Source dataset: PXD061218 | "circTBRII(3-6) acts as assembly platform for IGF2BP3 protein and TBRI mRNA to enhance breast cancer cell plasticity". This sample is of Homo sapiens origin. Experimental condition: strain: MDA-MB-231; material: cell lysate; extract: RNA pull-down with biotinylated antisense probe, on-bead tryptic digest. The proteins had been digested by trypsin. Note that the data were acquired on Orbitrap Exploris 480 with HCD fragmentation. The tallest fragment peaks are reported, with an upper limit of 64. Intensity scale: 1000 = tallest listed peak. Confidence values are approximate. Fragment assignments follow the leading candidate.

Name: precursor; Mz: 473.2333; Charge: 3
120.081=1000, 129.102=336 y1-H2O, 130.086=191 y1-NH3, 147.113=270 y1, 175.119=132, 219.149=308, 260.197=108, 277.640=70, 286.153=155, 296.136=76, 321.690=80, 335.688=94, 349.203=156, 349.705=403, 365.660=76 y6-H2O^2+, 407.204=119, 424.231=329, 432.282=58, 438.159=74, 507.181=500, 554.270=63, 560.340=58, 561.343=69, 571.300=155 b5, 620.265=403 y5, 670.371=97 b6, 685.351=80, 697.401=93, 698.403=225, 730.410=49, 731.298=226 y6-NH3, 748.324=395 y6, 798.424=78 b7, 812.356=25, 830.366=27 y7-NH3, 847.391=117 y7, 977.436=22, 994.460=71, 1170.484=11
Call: ESLIQVQDWDGK (0.90)
PTMs: none | Matched intensity: 35% | Backbone bonds with an ion: 4 of 11 | Protein: Fatty acid-binding protein 12 (FABP12, A6NFH5) | Residues: 90-101 | Species: Homo sapiens